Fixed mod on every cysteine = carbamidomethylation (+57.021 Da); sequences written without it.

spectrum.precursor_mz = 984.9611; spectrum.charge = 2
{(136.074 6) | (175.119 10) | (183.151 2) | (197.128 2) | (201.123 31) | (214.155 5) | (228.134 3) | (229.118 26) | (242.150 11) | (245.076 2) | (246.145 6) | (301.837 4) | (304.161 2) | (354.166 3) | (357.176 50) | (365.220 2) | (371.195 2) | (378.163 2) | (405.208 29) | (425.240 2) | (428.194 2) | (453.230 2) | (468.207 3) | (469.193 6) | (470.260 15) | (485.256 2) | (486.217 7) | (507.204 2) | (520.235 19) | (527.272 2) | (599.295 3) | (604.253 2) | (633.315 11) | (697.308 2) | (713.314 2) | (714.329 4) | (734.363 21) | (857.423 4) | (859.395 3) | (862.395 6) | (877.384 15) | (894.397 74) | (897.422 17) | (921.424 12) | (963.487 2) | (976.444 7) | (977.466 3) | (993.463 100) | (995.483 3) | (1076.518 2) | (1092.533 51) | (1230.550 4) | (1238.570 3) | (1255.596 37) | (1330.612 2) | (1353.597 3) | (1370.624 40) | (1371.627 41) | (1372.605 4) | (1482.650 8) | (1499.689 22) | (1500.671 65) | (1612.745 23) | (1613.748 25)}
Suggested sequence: DLQLEDYVVCTLDTER
Probability: 0.99
Explained intensity: 78%
Bonds covered: 14 of 15
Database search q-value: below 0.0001
Termini: one end was not made by the enzyme
Matched peaks:
| m/z | ion |
|---|---|
| 175.12 | y1 |
| 304.16 | y2 |
| 405.21 | y3 |
| 520.24 | y4 |
| 633.32 | y5 |
| 734.36 | y6 |
| 894.40 | y7 |
| 993.46 | y8 |
| 1092.53 | y9 |
| 1255.60 | y10 |
| 1370.62 | y11 |
| 1612.75 | y13 |
| 229.12 | b2 |
| 357.18 | b3 |
| 470.26 | b4 |
| 714.33 | b6 |
| 877.38 | b7 |
| 1238.57 | y10-NH3 |
| 1353.60 | y11-NH3 |
| 1482.65 | y12-NH3 |
| 862.40 | y14-NH3 2+ |
| 453.23 | b4-NH3 |
| 697.31 | b6-NH3 |
| 201.12 | a2 |
| 214.16 | internal LQ-CO |
| 242.15 | internal LQ |
| 245.08 | internal ED |
| 371.20 | internal QLE |
| 378.16 | internal DYV |
| 486.22 | internal QLED |
| 507.20 | internal EDYV |
| 136.07 | immonium Y |
| 1371.63 | y11 13C |
| 1613.75 | y13 13C |

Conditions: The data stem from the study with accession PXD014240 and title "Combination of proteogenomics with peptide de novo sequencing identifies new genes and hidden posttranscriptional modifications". This sample is of Sordaria macrospora origin. Proteins were subjected to digestion with trypsin.